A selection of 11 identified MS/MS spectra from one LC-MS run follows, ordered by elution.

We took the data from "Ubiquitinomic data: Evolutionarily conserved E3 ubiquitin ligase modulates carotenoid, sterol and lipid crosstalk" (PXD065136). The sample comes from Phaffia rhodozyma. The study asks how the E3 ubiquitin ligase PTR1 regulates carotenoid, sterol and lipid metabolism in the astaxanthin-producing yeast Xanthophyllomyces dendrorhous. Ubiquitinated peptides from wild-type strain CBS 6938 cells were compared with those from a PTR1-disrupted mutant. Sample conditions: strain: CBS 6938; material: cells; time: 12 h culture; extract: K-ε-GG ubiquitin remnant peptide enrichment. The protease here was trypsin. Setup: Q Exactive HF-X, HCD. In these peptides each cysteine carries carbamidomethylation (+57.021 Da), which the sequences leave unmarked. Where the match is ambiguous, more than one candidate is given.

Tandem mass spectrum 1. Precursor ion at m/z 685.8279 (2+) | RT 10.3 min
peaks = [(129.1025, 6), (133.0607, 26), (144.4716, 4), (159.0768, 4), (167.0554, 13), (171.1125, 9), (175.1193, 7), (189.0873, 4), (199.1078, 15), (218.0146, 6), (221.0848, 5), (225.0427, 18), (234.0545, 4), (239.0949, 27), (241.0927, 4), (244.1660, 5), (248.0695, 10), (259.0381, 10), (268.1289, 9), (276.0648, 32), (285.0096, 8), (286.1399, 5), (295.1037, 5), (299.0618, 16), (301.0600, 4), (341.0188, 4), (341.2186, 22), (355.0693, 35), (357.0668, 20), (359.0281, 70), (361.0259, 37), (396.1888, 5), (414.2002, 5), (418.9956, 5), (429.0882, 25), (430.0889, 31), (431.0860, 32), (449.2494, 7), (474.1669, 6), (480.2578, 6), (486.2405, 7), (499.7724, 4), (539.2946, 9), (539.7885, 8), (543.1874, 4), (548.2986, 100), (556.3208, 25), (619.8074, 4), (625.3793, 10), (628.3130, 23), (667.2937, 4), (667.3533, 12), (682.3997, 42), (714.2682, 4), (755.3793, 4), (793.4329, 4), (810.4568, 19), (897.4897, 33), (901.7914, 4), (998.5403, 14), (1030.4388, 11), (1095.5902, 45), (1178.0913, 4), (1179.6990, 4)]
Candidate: DCPTSQGGARPPK
Est. probability: 99%
Peak assignments:
548.2986  y11^2
1095.5902  y11
682.3997  y7
897.4897  y9
276.0648  b2
628.3130  y12^2
341.2186  y3
810.4568  y8
199.1078  int PT
998.5403  y10
1030.4388  b10
248.0695  a2
625.3793  y6
539.2946  y11-H2O^2
171.1125  int PT-CO
268.1289  int PTS-H2O
539.7885  y11-NH3^2
449.2494  y9^2
129.1025  y1-H2O
474.1669  b4
414.2002  int PTSQ
244.1660  y2
286.1399  int PTS
793.4329  y8-NH3
543.1874  b5-H2O
619.8074  y12-NH3^2
189.0873  int TS
499.7724  y10^2

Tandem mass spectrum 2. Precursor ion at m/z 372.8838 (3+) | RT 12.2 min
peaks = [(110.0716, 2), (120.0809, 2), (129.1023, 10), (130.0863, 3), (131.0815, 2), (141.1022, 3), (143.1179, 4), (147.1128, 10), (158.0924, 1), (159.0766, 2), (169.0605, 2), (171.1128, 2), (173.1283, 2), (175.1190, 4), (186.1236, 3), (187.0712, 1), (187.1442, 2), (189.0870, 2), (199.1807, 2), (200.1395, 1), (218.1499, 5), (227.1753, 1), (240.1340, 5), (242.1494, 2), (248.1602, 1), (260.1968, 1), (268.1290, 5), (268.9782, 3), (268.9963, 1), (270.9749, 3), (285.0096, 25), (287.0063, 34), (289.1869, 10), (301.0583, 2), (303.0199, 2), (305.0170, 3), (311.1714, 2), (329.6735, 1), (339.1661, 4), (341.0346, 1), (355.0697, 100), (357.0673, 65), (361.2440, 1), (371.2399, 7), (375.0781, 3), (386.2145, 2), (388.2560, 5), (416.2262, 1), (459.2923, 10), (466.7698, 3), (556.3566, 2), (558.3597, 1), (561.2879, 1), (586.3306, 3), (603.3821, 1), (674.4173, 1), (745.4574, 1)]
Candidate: VAGGSAAK[GG]LTK
Est. probability: 90%
Peak assignments:
129.1023  y1-H2O
147.1128  y1
143.1179  a2
130.0863  y1-NH3
171.1128  b2
248.1602  y2
745.4574  y6
200.1395  a3
674.4173  y5
361.2440  y3
603.3821  y4
Probable second peptide in the scan: EGVAVAAK [z=2] - b2 187.0712, y2 218.1499, y3 289.1869, y4 388.2560, y5 459.2923, y6 558.3597

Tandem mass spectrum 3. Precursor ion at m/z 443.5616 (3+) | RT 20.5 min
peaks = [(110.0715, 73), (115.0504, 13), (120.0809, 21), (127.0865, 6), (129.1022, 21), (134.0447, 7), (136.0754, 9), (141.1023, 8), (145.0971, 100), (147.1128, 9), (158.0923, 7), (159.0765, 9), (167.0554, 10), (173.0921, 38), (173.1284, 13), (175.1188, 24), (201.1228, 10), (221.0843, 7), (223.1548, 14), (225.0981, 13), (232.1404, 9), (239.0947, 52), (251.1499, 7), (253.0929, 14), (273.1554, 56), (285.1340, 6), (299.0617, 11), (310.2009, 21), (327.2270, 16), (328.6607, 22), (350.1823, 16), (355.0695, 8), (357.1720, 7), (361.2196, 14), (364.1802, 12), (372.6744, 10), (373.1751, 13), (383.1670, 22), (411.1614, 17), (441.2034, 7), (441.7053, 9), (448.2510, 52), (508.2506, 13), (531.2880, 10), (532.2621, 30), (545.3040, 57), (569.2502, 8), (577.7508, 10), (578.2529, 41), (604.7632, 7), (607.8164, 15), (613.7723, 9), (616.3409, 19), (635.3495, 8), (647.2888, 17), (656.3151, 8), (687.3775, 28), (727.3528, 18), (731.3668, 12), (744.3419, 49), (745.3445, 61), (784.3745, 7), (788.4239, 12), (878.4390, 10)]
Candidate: K[GG]AHFDAPSSVR
Est. probability: 99%
Peak assignments:
110.0715  H immonium
545.3040  y5
273.1554  y5^2
448.2510  y4
175.1188  y1
120.0809  F immonium
616.3409  y6
361.2196  y3
508.2506  y9^2
731.3668  y7
878.4390  y8
784.3745  b6
357.1720  b5^2
158.0923  y1-NH3

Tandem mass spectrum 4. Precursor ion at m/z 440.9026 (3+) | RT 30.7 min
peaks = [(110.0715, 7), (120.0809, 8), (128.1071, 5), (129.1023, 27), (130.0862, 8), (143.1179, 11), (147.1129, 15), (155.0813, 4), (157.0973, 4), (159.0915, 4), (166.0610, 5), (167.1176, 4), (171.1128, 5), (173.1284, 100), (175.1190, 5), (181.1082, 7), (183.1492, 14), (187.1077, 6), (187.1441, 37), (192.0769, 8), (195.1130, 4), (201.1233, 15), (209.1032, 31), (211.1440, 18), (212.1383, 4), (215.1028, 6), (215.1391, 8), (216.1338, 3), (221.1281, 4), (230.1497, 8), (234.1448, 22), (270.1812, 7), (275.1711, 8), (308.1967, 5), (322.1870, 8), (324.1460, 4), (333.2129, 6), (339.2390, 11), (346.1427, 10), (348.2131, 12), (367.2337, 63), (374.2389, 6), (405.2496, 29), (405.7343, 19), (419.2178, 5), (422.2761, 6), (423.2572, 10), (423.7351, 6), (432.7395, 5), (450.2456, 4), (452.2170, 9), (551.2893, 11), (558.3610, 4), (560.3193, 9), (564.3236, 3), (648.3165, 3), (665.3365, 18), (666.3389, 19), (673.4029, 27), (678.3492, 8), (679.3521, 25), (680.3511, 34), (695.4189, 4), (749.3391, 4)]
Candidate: VGLGNSK[GG]VSMSK
Est. probability: 90%
Peak assignments:
129.1023  a2
234.1448  y2
147.1129  y1
551.2893  y5
452.2170  y4
130.0862  y1-NH3
270.1812  b3
157.0973  b2
216.1338  y2-H2O

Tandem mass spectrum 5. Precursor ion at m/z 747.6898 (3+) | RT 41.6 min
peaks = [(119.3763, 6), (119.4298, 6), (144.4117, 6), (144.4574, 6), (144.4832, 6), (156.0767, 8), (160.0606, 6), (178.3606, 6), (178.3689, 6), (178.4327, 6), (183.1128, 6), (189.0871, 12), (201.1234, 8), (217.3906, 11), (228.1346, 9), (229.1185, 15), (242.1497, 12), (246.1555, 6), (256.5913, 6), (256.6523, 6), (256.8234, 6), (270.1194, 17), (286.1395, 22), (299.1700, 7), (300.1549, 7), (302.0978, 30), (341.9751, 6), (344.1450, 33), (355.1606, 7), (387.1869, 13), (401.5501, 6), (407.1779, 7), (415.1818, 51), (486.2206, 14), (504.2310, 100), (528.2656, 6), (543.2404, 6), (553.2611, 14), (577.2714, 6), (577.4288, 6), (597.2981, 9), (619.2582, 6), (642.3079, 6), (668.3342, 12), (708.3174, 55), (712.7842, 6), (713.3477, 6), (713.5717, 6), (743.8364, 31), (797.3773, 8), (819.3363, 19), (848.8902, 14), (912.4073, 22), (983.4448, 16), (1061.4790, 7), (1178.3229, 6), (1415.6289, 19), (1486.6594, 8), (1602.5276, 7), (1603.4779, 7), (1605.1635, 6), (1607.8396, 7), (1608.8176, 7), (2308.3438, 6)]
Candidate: IDDAIQVAPEQK[GG]AEDPHGGH
Est. probability: 99%
Peak assignments:
504.2310  y5
708.3174  y12^2
415.1818  b4
344.1450  b3
743.8364  y13^2
302.0978  int DDA
819.3363  y8
1415.6289  y12
270.1194  y3
229.1185  b2
848.8902  y15-NH3^2
387.1869  a4
242.1497  int IQ
668.3342  int PEQK[GG]A
228.1346  int QV
597.2981  int PEQK[GG]
1486.6594  y13
201.1234  a2
156.0767  y1
797.3773  int PEQK[GG]AE
299.1700  int QVA
407.1779  y4
355.1606  int PEQ
1061.4790  y9
300.1549  int DAI
528.2656  b5
619.2582  y6

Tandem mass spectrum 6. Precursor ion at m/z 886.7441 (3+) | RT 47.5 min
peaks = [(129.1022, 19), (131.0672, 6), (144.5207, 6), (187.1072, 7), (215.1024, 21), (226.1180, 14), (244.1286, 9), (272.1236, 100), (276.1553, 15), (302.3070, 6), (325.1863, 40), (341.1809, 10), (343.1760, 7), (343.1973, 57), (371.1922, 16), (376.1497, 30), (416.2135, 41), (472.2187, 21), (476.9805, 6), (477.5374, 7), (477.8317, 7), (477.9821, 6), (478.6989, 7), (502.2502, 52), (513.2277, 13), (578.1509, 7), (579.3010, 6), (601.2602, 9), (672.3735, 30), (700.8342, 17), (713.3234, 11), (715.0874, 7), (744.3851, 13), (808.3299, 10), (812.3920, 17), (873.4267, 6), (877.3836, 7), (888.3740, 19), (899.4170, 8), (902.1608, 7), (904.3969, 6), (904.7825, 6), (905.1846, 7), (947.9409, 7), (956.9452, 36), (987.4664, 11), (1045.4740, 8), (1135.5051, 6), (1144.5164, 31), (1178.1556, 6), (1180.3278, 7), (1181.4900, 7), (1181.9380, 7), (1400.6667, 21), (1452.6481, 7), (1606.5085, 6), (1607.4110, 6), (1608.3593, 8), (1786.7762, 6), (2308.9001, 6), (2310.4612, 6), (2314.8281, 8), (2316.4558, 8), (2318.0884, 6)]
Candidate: VDGVPYDPQTGEPTSQNEK[GG]PEEK
Est. probability: 90%
Peak assignments:
272.1236  b3
343.1973  a4
502.2502  y4
956.9452  y16^2
1144.5164  y19^2
376.1497  int PYD
1400.6667  y11
215.1024  b2
129.1022  y1-H2O
700.8342  y11^2
371.1922  b4
276.1553  y2
226.1180  int PQ
513.2277  int PQTGE
744.3851  y5
987.4664  y7
601.2602  int PYDPQ
244.1286  a3
899.4170  y15-H2O^2
187.1072  a2
947.9409  y16-H2O^2
1135.5051  y19-H2O^2
873.4267  y6

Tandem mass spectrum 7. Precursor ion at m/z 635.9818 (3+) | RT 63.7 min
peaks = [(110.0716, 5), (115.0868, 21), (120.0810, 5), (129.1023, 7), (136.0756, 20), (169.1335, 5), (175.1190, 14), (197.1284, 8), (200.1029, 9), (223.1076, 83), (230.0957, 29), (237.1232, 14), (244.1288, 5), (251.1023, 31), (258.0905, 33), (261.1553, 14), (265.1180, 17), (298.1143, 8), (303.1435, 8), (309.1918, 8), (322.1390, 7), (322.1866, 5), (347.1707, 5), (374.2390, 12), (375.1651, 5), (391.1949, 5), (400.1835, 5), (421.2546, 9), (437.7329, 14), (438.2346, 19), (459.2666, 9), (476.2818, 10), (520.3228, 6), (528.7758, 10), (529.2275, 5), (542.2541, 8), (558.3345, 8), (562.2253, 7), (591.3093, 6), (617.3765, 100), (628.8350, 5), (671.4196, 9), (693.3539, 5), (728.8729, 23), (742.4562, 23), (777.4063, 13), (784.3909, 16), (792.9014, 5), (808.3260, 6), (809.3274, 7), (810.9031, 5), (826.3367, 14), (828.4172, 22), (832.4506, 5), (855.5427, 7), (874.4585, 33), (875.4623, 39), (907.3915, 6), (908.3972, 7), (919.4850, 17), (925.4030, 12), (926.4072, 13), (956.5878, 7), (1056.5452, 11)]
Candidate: SYAQAESLHSQLDTLSR
Est. probability: 99%
Peak assignments:
223.1076  a2
251.1023  b2
728.8729  y13^2
828.4172  y15^2
136.0756  Y immonium
919.4850  y8
784.3909  y14-NH3^2
175.1190  y1
1056.5452  y9
528.7758  y9^2
476.2818  y4
322.1390  b3
591.3093  y5
400.1835  int AQAE
792.9014  y14^2
832.4506  y7
529.2275  b10-NH3^2
693.3539  y12^2
110.0716  H immonium
628.8350  y11^2
Probable second peptide in the scan: TGGTTIALVGQVR [z=2] - y4 459.2666, y5 558.3345, y6 671.4196, y7 742.4562, y8 855.5427, y9 956.5878

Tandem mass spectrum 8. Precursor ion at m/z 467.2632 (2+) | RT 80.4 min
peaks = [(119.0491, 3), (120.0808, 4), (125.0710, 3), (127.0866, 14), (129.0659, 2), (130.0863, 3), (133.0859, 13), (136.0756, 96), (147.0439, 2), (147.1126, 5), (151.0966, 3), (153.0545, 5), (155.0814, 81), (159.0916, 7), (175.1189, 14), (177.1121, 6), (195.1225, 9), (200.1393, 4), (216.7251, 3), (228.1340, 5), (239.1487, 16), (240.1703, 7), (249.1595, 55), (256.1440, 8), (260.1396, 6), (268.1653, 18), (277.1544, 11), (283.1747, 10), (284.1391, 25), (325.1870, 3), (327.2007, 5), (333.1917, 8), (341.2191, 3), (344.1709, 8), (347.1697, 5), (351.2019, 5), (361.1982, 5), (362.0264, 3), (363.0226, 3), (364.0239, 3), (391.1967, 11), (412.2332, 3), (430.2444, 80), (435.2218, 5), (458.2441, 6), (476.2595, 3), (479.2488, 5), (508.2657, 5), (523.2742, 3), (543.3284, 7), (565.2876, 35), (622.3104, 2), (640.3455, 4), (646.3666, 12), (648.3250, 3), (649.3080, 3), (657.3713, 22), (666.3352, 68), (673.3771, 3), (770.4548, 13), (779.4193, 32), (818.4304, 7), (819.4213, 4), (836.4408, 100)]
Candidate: YLNIPWK
Est. probability: 99%
Peak assignments:
136.0756  Y immonium
430.2444  y3
249.1595  a2
657.3713  y5
770.4548  y6
391.1967  b3
277.1544  b2
333.1917  y2
159.0916  W immonium
543.3284  y4
147.1126  y1
640.3455  y5-NH3
412.2332  y3-H2O
341.2191  int LNI
130.0863  y1-NH3
325.1870  int NIP

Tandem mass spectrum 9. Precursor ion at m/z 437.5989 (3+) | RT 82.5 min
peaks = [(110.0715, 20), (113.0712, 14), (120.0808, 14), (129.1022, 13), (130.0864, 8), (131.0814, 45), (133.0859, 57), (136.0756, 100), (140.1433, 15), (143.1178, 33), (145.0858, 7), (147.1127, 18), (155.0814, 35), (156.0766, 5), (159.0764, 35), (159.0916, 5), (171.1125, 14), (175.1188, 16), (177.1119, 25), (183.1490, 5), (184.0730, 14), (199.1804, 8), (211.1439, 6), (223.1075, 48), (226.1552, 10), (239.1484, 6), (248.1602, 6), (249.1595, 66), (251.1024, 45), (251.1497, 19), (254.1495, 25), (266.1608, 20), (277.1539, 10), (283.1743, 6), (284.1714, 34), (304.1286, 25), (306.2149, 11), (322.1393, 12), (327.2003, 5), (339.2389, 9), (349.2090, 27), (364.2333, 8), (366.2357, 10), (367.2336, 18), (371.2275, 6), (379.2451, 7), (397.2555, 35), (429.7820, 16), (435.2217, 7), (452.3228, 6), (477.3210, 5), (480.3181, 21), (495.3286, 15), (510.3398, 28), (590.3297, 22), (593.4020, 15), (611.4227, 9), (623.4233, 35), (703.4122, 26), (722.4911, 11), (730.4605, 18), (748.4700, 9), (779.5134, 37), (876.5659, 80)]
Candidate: ASYLPGVLILHK
Est. probability: 99%
Peak assignments:
136.0756  Y immonium
876.5659  y8
249.1595  int YL-CO
223.1075  int SY-CO
131.0814  a2
251.1024  int SY
779.5134  y7
623.4233  y5
397.2555  y3
159.0764  b2
155.0814  int PG
284.1714  y2
510.3398  y4
254.1495  int PGV
304.1286  b3-H2O
480.3181  int PGVLI
266.1608  y2-H2O
110.0715  H immonium
251.1497  int LH
367.2336  int LPGV
147.1127  y1
495.3286  y9^2
593.4020  int PGVLIL
129.1022  y1-H2O
322.1393  b3
722.4911  y6
277.1539  int YL
364.2333  int ILH
130.0864  y1-NH3
379.2451  y3-H2O
435.2217  b4
211.1439  int LP
477.3210  int LILH
183.1490  int LP-CO

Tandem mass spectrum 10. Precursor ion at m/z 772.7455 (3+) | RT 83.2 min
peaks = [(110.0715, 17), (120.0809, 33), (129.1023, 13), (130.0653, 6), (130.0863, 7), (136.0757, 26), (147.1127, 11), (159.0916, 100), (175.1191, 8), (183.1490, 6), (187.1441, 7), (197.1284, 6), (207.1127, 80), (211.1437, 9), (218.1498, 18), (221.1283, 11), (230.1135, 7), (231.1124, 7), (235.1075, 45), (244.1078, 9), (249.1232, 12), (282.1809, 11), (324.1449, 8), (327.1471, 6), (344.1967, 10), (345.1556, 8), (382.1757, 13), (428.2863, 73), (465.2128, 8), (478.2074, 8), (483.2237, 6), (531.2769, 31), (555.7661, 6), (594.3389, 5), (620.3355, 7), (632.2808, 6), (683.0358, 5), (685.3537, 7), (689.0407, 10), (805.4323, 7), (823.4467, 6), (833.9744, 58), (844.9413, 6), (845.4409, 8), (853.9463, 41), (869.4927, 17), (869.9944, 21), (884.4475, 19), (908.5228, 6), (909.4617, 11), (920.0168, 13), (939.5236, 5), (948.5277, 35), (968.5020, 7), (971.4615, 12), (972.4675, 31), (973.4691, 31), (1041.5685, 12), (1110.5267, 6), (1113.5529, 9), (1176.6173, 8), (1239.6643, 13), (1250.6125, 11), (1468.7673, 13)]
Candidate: AYWGTAPTGRPHIAYFVPLAK
Est. probability: 90%
Peak assignments:
159.0916  W immonium
207.1127  a2
428.2863  y4
833.9744  y15^2
235.1075  b2
948.5277  y18^2
120.0809  F immonium
136.0757  Y immonium
869.9944  y16^2+i
218.1498  y2
869.4927  y16^2
110.0715  H immonium
129.1023  y1-H2O
920.0168  y17^2
1041.5685  y19^2
282.1809  int PLA
147.1127  y1
344.1967  int FVP
211.1437  int PL
244.1078  int WG
478.2074  b4
345.1556  int WGT
130.0863  y1-NH3
230.1135  int GTA
632.2808  b6-H2O
183.1490  int PL-CO
197.1284  int VP
908.5228  y8
327.1471  int WGT-H2O
939.5236  y18-H2O^2
Probable second peptide in the scan: SFFTQPVFLHTQPNAAPSAEK [z=3] - b3 382.1757, b4 483.2237, y5 531.2769, y9 884.4475, y11 1113.5529, y12 1250.6125

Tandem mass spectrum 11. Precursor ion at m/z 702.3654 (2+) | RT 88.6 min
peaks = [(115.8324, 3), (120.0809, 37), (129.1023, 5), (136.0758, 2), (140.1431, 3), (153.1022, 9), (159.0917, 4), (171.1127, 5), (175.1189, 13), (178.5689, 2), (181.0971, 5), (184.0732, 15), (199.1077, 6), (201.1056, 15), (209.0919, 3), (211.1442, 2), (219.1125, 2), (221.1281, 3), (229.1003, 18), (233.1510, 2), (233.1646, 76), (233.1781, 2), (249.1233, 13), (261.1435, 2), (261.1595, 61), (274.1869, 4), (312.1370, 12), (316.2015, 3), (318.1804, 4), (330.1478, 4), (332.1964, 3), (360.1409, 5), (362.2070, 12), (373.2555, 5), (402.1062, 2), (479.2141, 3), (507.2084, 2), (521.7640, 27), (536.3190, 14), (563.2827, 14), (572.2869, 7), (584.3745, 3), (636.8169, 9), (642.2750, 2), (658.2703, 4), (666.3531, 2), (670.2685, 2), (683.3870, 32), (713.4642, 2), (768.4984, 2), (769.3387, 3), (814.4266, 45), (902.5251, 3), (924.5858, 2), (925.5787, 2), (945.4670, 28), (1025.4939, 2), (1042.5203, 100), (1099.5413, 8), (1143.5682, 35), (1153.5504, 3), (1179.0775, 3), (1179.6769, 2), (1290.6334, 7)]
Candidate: IFTPMMFYVVR
Est. probability: 99%
Peak assignments:
1042.5203  y8
233.1646  a2
261.1595  b2
814.4266  y6
120.0809  F immonium
1143.5682  y9
683.3870  y5
945.4670  y7
521.7640  y8^2
229.1003  int PM
201.1056  int PM-CO
563.2827  y9-H2O^2
536.3190  y4
175.1189  y1
249.1233  int FT
362.2070  b3
312.1370  int TPM-H2O
636.8169  y10-H2O^2
1290.6334  y10
572.2869  y9^2
199.1077  int TP
181.0971  int TP-H2O
360.1409  int PMM
171.1127  int TP-CO
373.2555  y3
274.1869  y2
330.1478  int TPM
769.3387  int PMMFYV
221.1281  int FT-CO
507.2084  int PMMF
136.0758  Y immonium
1025.4939  y8-NH3
670.2685  int PMMFY